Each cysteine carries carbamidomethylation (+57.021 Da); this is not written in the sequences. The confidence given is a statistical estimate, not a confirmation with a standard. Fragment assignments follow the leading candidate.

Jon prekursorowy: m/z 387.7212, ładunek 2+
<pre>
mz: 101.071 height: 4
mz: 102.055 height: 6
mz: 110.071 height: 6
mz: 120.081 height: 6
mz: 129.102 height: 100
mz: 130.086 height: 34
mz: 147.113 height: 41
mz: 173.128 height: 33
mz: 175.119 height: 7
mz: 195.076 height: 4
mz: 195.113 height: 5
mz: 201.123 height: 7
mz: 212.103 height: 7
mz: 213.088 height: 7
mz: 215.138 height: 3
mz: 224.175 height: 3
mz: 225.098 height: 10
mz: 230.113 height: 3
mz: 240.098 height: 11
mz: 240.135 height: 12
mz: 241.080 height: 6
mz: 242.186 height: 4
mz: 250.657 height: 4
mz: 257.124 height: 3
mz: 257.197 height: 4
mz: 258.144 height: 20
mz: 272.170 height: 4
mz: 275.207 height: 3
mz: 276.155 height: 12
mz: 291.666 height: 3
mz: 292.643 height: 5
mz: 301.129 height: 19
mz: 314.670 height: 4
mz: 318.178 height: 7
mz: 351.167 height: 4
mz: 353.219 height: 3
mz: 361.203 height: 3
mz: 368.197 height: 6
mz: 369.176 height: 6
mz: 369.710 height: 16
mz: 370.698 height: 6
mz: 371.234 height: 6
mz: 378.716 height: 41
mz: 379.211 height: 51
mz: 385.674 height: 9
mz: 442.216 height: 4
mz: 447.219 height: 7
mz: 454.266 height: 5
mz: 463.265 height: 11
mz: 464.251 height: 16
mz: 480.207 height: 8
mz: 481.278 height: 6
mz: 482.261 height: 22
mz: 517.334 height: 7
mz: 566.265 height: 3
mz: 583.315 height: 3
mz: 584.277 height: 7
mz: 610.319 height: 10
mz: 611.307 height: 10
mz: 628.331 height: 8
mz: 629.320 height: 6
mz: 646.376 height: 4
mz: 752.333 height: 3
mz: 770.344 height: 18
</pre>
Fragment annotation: 147.113 [y1] | 276.155 [y2] | 517.334 [y4] | 646.376 [y5] | 628.331 [b5] | 314.670 [b5^2] | 129.102 [y1-18] | 130.086 [y1-17] | 258.144 [y2-18] | 250.657 [y4-17^2] | 240.098 [b2-18] | 241.080 [b2-17] | 368.197 [b3-18] | 369.176 [b3-17] | 481.278 [b4-18] | 482.261 [b4-17] | 610.319 [b5-18] | 611.307 [b5-17] | 101.071 [a1] | 230.113 [a2] | 378.716 [precursor-18^2] | 379.211 [precursor-17^2] | 242.186 [internal-KL] | 102.055 [immonium E]
Best match: QEKLEK
Posterior probability: 95%
Calculated monoisotopic mass: 773.4283 Da | Precursor error: -0.6 ppm | Share of listed intensity explained: 59% | Neutral mass: 773.428 Da

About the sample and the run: Recorded for this sample: run type: standard. Fragmentation technique: HCD. Sample: chemically synthesised peptides.